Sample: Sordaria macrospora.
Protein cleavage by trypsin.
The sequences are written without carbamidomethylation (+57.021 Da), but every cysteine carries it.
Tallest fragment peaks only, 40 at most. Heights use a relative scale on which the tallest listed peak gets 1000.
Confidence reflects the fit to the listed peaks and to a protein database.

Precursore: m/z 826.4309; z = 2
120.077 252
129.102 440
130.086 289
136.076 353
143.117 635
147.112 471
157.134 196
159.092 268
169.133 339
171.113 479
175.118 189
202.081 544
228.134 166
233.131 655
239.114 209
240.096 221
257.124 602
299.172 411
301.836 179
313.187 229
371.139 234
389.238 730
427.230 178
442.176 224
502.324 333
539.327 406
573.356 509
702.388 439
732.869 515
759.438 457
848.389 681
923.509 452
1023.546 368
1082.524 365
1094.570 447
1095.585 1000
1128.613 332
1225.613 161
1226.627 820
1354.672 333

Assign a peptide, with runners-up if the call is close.
AVQQMATYWAILEK
Confidence in the match: 99%
Other contenders: n/a

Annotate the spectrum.
| m/z | ion |
|---|---|
| 129.102 | y1-18 |
| 130.086 | y1-17 |
| 136.076 | immonium Y |
| 143.117 | a2 |
| 147.112 | y1 |
| 159.092 | immonium W |
| 171.113 | b2 |
| 228.134 | int(VQ) |
| 257.124 | int(QQ) |
| 299.172 | b3 |
| 389.238 | y3 |
| 427.230 | b4 |
| 502.324 | y4 |
| 573.356 | y5 |
| 732.869 | y12-17(2+) |
| 759.438 | y6 |
| 1023.546 | y8 |
| 1094.570 | y9 |
| 1225.613 | y10 |

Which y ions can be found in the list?
y1, y3, y4, y5, y6, y8, y9 and y10.

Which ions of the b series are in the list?
b2, b3 and b4.